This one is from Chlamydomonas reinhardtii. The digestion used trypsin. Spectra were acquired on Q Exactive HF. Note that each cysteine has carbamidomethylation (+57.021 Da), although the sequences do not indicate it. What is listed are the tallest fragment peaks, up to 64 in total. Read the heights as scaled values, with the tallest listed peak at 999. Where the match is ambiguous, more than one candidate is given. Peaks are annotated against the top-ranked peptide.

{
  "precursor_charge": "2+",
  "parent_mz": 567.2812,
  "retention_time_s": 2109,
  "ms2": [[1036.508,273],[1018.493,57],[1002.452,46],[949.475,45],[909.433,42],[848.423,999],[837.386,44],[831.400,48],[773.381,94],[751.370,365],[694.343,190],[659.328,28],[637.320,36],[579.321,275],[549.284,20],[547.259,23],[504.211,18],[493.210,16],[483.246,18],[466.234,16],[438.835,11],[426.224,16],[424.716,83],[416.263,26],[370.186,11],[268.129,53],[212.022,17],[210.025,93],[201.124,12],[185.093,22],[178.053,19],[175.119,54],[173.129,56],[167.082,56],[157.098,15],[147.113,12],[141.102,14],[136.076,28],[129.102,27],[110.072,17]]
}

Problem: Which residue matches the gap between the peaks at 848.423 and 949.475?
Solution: Gap of 101.052 observed, consistent with residue mass 101.048 for threonine (T).

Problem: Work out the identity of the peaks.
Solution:
136.076  Y immonium
157.098  a_2
167.082  b_2-18
175.119  y_1
185.093  b_2
268.129  b_3-18
416.263  y_4
424.716  y_8^2
466.234  y_9-18^2
504.211  internal-PGDYA
579.321  y_5
694.343  y_6
751.370  y_7
831.400  y_8-17
848.423  y_8
949.475  y_9
1018.493  y_10-18
1036.508  y_10

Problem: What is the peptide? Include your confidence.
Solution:
1. PSTPGDYAAVR 99%

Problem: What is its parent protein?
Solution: Cytochrome c peroxidase, mitochondrial (CHLRE_09g401886v5, A0A2K3DF40), residues 104 to 114.

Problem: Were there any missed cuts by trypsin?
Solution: No missed sites.

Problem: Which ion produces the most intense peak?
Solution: The peak at m/z 848.423 belongs to y_8, i.e. the last 8 residues (PGDYAAVR), charge 1+.